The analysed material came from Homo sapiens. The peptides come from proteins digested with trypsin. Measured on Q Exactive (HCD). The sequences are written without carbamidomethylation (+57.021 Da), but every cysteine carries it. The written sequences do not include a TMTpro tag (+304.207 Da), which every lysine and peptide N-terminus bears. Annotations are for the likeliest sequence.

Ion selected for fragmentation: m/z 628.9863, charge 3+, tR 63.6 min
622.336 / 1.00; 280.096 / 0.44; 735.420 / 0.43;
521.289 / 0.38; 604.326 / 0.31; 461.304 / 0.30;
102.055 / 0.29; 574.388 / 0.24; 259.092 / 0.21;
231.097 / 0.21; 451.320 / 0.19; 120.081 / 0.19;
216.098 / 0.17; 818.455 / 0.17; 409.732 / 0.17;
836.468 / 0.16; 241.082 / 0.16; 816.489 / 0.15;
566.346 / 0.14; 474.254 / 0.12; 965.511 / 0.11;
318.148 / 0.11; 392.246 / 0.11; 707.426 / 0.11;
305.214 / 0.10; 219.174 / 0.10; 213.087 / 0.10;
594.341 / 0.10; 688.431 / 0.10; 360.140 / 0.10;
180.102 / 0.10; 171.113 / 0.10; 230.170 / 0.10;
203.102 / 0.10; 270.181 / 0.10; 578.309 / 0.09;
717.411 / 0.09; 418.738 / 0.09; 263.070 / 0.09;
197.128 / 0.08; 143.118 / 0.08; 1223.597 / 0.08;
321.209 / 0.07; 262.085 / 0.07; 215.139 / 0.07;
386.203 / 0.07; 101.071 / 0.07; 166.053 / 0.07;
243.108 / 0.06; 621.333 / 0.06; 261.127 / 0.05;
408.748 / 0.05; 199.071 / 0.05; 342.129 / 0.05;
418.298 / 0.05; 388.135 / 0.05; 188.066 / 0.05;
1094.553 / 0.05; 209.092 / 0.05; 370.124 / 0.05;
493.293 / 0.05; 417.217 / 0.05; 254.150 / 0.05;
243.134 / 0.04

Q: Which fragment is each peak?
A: 280.096 is y2 +M[Oxidation]N; 392.246 is b1 +S; 521.289 is b2 +E; 622.336 is b3 +T; 735.420 is b4 +I; 836.468 is b5 +T; 965.511 is b6 +E; 1094.553 is b7 +E; 1223.597 is b8 +E; 216.098 is y2-64; 262.085 is y2-18; 263.070 is y2-17; 386.203 is y4-64; 604.326 is b3-18; 717.411 is b4-18; 818.455 is b5-18; 493.293 is a2; 594.341 is a3; 707.426 is a4; 143.118 is int(GL-28); 171.113 is int(GL); 197.128 is int(TI-18); 203.102 is int(ET-28); 213.087 is int(ET-18); 215.139 is int(TI); 231.097 is int(ET); 241.082 is int(EE-18); 243.134 is int(EL); 259.092 is int(EE); 261.127 is int(LM[Oxidation]); 270.181 is int(LVG); 318.148 is int(GLM[Oxidation]); 342.129 is int(TEE-18); 360.140 is int(TEE); 370.124 is int(EEE-18); 388.135 is int(EEE); 417.217 is int(VGLM[Oxidation]); 102.055 is immonium E; 305.214 is tag ion

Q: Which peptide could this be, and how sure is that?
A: SETITEEELVGLM[Oxidation]N - 99%

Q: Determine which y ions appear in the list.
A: y2.

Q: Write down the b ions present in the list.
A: b1, b2, b3, b4, b5, b6, b7 and b8.

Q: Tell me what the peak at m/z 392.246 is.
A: The ion at m/z 392.246 is b1, corresponding to the first residue (S), charge 1+.

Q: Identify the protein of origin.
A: Carbonyl reductase [NADPH] 1 (CBR1, P16152), residues 160 to 173.